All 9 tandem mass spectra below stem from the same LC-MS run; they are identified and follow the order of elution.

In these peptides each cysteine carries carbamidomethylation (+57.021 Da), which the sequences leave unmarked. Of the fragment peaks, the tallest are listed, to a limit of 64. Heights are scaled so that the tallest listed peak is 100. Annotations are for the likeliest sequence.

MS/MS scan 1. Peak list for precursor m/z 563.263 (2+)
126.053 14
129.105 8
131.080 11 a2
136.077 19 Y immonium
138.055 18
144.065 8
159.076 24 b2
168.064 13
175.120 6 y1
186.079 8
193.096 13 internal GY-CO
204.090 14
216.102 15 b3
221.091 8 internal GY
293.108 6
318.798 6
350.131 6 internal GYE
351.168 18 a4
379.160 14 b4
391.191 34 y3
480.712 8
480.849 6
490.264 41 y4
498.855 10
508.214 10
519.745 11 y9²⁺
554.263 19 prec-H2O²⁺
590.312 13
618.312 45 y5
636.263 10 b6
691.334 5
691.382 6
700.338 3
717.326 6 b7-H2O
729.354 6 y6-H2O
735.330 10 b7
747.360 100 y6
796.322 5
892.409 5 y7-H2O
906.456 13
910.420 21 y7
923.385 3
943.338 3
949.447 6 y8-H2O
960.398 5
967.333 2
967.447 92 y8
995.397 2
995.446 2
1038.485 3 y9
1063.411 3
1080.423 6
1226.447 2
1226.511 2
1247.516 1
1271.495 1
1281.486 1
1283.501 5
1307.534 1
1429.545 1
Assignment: SAGYEQVSER
Reliability: confident
Order not shown by the fragments: S8-E9

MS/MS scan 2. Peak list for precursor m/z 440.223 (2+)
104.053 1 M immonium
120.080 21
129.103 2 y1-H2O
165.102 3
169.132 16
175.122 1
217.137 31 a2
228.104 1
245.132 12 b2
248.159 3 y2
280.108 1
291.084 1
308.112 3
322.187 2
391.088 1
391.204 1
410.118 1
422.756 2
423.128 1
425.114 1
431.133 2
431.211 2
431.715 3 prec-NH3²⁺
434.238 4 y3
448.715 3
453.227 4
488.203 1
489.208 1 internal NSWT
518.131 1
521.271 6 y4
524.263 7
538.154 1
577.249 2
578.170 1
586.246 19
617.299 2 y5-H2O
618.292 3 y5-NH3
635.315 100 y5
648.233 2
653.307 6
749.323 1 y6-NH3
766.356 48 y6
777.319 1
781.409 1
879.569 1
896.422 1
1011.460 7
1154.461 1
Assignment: LMNSWTK
Reliability: confident
Order not shown by the fragments: T6-K7

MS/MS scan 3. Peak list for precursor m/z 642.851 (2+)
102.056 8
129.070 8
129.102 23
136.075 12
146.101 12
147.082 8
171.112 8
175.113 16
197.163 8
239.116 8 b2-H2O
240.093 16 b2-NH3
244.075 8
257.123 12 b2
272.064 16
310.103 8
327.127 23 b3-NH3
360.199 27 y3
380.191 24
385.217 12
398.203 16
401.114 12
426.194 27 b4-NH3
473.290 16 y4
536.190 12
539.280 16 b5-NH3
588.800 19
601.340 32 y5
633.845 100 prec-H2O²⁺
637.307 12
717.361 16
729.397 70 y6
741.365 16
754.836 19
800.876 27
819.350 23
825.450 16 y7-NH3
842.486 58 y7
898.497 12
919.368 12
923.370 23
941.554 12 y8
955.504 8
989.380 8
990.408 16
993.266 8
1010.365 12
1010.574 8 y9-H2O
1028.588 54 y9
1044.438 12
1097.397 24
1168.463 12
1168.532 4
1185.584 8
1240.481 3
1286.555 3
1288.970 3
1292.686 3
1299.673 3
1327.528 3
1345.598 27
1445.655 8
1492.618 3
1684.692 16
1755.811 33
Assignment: QQSVIQQLNAR
Reliability: confident
Order not shown by the fragments: N9-R11

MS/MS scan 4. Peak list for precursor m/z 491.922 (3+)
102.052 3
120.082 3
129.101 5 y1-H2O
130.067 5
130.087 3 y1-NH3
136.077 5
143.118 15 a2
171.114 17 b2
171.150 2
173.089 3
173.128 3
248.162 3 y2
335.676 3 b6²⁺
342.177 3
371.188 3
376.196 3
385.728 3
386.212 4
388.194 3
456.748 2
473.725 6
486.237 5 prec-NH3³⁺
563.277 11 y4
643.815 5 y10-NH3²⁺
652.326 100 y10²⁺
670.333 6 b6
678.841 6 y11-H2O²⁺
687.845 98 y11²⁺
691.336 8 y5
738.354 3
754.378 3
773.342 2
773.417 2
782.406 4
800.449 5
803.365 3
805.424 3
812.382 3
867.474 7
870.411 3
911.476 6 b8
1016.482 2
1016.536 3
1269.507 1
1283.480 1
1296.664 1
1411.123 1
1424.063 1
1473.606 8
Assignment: VAMRPDLQEWTK
Reliability: confident
Organism: Actinidia chinensis
Order not shown by the fragments: M3-D6, E9-W10, T11-K12

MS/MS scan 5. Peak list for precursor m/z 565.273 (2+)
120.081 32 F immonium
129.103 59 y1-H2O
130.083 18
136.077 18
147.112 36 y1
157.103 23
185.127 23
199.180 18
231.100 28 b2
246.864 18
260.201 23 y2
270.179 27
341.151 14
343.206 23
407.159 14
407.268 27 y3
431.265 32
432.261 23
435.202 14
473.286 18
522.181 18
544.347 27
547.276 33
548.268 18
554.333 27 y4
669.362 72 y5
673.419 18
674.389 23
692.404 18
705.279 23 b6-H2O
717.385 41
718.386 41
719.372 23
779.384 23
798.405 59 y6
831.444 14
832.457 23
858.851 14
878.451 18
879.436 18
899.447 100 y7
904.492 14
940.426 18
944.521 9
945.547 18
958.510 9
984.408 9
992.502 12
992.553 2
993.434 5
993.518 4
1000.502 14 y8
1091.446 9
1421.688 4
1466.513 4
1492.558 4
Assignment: ETTEDFFLK
Reliability: confident
Organism: Actinidia chinensis
Order not shown by the fragments: none

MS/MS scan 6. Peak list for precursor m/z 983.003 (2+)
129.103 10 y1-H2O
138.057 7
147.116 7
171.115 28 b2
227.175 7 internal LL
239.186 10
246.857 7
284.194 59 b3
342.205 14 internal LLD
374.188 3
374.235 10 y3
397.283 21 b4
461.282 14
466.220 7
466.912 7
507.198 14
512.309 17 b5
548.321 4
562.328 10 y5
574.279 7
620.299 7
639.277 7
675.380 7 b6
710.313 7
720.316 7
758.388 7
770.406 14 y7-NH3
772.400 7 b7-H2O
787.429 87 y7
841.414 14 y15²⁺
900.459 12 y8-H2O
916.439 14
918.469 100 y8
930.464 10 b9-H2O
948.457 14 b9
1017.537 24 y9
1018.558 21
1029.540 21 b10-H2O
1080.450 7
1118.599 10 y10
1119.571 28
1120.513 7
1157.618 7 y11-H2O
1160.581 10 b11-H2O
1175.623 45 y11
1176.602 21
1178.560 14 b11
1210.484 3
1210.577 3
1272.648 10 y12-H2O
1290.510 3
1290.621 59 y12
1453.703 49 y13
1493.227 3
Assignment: AVLLDYDGTVMPQTSINK
Reliability: confident
Organism: Actinidia chinensis
Order not shown by the fragments: A1-V2, P12-Q13, T14-S15, I16-K18

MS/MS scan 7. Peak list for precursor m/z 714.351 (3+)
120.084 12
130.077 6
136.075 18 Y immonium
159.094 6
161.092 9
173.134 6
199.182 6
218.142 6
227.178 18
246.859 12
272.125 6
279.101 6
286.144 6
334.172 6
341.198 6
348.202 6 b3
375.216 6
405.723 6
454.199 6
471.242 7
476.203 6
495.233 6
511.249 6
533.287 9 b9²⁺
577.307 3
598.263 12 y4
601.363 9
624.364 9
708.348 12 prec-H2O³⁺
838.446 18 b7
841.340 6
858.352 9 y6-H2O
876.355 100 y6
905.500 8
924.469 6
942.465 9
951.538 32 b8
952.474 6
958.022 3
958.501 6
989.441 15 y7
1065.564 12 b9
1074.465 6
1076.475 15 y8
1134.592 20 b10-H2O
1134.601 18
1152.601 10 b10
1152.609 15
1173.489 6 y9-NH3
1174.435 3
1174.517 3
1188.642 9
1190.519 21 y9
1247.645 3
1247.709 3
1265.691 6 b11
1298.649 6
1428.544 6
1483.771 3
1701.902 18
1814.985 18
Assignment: IPHLTEFLNSLYDCQYK
Reliability: probable
Organism: Actinidia chinensis
Order not shown by the fragments: I1-H3, L4-F7, Y12-D13, C14-K17

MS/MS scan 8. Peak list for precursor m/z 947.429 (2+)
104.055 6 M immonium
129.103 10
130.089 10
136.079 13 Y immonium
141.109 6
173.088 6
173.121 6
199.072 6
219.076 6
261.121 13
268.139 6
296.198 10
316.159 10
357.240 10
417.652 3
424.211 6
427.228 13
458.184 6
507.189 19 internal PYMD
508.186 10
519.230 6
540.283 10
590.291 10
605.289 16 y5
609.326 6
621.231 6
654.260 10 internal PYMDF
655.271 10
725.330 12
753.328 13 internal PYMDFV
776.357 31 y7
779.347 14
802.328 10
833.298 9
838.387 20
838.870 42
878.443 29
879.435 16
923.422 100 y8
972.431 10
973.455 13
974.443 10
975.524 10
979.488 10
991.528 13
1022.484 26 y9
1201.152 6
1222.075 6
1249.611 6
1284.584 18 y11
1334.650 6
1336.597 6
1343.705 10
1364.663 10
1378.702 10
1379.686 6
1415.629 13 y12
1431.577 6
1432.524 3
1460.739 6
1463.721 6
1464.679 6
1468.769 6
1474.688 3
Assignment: AFPYMDFVFGNETEAR
Reliability: probable
Organism: Actinidia chinensis
Order not shown by the fragments: A1-Y4, D6-F7, G10-N11, E12-R16

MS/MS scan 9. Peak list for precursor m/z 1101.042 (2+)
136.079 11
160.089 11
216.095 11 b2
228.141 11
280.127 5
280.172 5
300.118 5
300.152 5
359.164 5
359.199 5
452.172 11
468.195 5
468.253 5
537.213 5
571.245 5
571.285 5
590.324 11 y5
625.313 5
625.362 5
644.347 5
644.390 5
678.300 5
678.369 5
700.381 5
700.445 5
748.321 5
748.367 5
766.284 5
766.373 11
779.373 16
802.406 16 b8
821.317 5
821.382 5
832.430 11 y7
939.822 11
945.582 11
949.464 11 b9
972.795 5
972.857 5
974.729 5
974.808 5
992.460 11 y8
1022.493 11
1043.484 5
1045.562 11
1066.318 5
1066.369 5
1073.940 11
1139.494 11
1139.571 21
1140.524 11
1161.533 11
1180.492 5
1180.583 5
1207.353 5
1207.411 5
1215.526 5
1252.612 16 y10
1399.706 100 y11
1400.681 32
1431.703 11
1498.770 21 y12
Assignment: SQLGESTVFIFCELENSIK
Reliability: probable
Organism: Actinidia chinensis
Order not shown by the fragments: S1-Q2, L3-T7, I10-F11, E13-L14, E15-K19

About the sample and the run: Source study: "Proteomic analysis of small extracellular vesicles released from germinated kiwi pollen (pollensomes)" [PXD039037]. The sample was prepared from Actinidia chinensis. Extracellular vesicles (pollensomes) were isolated from the medium of kiwi pollen germinated in vitro and profiled by proteomics. The aim was to characterise the vesicle proteome and its markers such as ALIX homolog. Conditions of this sample: material: extracellular vesicles from pollen; treatment: germinated pollen; medium: germination medium (10% sucrose, boric acid, calcium nitrate). The enzyme used for digestion was trypsin. Spectrometer: TripleTOF 6600.